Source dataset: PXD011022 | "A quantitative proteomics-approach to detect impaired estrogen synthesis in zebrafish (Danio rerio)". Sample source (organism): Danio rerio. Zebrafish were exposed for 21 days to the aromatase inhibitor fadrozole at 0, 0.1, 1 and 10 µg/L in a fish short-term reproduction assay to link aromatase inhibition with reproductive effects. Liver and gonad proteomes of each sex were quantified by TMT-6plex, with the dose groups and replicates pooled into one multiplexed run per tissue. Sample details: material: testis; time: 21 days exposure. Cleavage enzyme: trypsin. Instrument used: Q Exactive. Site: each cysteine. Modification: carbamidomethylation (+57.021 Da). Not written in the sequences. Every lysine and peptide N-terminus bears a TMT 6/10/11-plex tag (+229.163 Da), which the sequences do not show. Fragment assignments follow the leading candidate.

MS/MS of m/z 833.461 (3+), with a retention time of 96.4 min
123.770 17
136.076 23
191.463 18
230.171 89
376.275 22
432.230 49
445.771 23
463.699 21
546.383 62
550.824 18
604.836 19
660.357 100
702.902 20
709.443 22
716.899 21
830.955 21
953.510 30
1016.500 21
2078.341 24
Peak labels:
376.275 → y1
546.383 → y3
709.443 → y4
953.510 → y6
432.230 → b2
660.357 → b7++
716.899 → b8++
830.955 → b10++
136.076 → immonium Y
230.171 → cleaved tag
Possible peptides:
1. SDKEICQLLDEYGIK [near certain]
PTMs: only the fixed ones | Formula: C102[13C]12H187N22[15N]3O34S | Monoisotopic mass: 2497.3707 Da | Share of listed intensity explained: 71% | Protein's organism: Danio rerio | Precursor neutral mass: 2497.361 Da | Stretches of unproven order: S1-D2, K3-Q7, G13-I14